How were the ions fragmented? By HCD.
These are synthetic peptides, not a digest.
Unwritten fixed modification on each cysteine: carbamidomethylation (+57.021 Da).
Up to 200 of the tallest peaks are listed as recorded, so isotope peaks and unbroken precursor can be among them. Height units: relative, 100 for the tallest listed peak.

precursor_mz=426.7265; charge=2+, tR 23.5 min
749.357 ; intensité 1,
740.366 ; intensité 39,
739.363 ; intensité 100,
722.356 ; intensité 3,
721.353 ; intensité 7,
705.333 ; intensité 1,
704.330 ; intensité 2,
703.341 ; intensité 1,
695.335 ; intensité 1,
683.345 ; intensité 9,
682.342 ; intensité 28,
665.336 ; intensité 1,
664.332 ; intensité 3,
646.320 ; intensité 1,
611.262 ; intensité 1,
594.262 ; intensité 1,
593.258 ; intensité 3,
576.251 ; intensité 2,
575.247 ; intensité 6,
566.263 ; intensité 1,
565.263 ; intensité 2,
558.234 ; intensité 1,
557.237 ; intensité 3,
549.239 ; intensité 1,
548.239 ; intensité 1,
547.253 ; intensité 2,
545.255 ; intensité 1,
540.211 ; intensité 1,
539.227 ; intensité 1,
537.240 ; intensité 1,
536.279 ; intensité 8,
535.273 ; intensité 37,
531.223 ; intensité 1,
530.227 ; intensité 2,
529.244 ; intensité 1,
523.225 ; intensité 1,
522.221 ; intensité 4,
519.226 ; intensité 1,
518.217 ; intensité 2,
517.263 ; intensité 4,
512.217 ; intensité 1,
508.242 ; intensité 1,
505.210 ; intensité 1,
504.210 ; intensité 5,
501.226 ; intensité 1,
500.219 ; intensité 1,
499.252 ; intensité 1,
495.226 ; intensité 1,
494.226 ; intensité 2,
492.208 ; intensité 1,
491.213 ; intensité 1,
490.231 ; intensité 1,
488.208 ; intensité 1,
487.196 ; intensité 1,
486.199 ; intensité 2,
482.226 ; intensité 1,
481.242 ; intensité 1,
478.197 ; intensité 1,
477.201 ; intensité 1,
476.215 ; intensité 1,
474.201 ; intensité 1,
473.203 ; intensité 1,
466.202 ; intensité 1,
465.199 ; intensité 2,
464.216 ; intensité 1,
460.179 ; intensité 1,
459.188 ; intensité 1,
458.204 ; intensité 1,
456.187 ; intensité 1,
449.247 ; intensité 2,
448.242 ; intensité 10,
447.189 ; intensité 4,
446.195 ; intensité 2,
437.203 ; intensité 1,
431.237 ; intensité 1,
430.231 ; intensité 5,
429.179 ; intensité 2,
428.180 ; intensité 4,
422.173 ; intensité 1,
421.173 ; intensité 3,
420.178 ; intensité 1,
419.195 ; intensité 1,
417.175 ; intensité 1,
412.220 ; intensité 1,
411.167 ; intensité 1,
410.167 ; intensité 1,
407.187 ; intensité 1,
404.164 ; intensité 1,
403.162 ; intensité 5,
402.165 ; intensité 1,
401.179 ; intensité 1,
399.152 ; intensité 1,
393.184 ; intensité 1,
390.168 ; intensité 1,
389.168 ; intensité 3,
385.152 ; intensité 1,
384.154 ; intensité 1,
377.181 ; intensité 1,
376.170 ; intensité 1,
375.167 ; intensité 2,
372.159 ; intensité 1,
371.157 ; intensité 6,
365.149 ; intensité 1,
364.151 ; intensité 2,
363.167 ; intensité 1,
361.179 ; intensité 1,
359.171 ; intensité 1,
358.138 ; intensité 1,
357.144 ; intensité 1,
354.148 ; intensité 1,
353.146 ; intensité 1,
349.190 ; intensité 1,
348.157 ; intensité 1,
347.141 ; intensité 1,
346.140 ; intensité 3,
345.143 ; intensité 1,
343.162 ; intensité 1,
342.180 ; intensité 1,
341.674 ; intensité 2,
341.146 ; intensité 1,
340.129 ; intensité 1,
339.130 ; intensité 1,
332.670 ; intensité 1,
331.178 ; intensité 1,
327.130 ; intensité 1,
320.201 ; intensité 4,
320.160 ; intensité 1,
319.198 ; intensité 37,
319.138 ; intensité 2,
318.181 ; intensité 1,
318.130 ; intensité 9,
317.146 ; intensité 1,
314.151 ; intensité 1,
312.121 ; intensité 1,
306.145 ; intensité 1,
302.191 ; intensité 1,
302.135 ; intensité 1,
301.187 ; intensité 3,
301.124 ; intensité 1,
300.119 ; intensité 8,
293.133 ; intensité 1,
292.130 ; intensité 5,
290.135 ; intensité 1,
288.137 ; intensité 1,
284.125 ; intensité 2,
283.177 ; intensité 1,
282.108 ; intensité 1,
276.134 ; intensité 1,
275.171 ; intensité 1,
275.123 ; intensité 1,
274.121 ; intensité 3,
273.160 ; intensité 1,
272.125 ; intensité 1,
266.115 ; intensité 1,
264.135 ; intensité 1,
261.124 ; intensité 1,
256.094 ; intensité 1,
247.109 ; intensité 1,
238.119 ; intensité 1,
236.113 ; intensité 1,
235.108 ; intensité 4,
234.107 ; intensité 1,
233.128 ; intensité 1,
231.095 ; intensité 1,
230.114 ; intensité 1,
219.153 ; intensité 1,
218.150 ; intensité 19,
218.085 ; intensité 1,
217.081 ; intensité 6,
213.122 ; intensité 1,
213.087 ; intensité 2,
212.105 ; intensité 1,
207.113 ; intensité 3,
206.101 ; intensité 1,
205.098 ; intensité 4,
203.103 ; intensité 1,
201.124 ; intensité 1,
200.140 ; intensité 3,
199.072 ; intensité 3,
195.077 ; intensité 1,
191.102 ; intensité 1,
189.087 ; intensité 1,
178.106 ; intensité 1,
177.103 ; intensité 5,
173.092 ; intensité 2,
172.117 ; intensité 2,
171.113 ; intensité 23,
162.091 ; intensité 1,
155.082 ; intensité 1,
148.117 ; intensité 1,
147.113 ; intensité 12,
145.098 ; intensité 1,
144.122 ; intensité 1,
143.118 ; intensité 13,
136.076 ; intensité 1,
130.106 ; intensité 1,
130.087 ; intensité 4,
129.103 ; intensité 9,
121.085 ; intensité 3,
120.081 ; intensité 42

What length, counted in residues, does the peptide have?
Length: 8 residues.

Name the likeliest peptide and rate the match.
IGFSETAK, very strong

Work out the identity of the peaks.
120.081 imm(F), 121.085 imm(F) isotope, 129.103 y1-H2O, 130.087 y1-NH3, 130.106 y1-H2O isotope, 143.118 a2, 144.122 a2 isotope, 145.098 int(TA-CO), 147.113 y1, 148.117 y1 isotope, 155.082 int(TA-H2O), 171.113 b2, 172.117 b2 isotope, 173.092 int(TA), 177.103 int(GF-CO), 178.106 int(GF-CO) isotope, 189.087 int(SE-CO), 199.072 int(SE-H2O), 200.140 y2-H2O, 201.124 y2-NH3, 205.098 int(GF), 206.101 int(GF) isotope, 207.113 int(FS-CO), 217.081 int(SE), 218.085 int(SE) isotope, 218.150 y2, 219.153 y2 isotope, 235.108 int(FS), 236.113 int(FS) isotope, 274.121 int(GFS-H2O), 275.123 int(GFS-H2O) isotope, 284.125 int(ETA-H2O), 292.130 int(GFS), 293.133 int(GFS) isotope, 300.119 int(SET-H2O), 301.124 int(SET-H2O) isotope, 301.187 y3-H2O, 302.135 int(ETA), 302.191 y3-H2O isotope, 318.130 int(SET), 318.181 b3, 319.198 y3, 320.201 y3 isotope, 332.670 y6-H2O^2+, 341.674 y6^2+, 346.140 int(FSE-H2O), 347.141 int(FSE-H2O) isotope, 361.179 y7-H2O^2+, 364.151 int(FSE), 389.168 int(SETA), 390.168 int(SETA) isotope, 421.173 int(GFSE), 422.173 int(GFSE) isotope, 430.231 y4-H2O, 431.237 y4-H2O isotope, 448.242 y4, 449.247 y4 isotope, 465.199 int(FSET), 466.202 int(FSET) isotope, 517.263 y5-H2O, 535.273 y5, 536.279 y5 isotope, 664.332 y6-H2O, 665.336 y6-H2O isotope, 682.342 y6, 683.345 y6 isotope, 721.353 y7-H2O, 722.356 y7-H2O isotope, 739.363 y7, 740.366 y7 isotope